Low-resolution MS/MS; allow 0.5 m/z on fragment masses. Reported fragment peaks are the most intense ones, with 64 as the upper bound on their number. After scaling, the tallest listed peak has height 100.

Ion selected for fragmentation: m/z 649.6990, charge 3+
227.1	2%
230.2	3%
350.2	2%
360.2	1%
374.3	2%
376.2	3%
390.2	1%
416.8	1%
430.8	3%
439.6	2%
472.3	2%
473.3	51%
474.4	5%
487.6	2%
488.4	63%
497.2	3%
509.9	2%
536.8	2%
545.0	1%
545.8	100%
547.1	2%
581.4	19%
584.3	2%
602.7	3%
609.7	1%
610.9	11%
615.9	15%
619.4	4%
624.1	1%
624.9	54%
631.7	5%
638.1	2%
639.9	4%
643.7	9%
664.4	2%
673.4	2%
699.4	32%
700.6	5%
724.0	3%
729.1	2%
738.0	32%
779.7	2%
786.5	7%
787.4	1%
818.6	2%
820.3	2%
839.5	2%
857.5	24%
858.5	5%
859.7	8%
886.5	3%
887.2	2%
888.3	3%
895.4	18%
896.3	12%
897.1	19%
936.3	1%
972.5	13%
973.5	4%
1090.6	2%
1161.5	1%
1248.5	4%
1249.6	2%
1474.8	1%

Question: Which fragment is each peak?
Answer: {"374.3": "b2^2", "376.2": "y1", "390.2": "b1", "430.8": "b3^2", "473.3": "y2", "474.4": "y2 iso1", "488.4": "b4^2", "545.8": "b5^2", "581.4": "b6^2", "615.9": "b7-H2O^2", "624.9": "b7^2", "643.7": "precursor-H2O^3", "699.4": "y4", "700.6": "y4 iso1", "729.1": "b9-H2O^2", "738.0": "b9^2", "839.5": "y6-H2O", "857.5": "y6", "858.5": "y6 iso1", "972.5": "y7", "973.5": "y7 iso1", "1090.6": "b5", "1248.5": "b7", "1249.6": "b7 iso1", "1474.8": "b9"}

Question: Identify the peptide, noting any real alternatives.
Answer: [TMT6plex]-C[Carbamidomethyl]K[TMT6plex]LDDASPEPK[TMT6plex] (prob. 99%)